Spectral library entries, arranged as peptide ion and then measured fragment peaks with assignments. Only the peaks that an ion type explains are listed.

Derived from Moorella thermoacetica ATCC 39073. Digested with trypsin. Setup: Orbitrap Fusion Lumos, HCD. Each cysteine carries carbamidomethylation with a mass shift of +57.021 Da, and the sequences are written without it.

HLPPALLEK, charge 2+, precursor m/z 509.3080
110.072 16 immonium H
129.103 29 y1-H2O+
130.087 20 y1-NH3+
147.113 28 y1+
223.156 70 a2+
251.151 55 b2+
258.144 11 y2-H2O+
282.181 6 internal PAL
379.234 15 internal LPPA
492.319 11 internal PPALL
621.363 11 internal PPALLE
670.416 12 y6+
767.467 100 y7+
Estimated confidence: 99%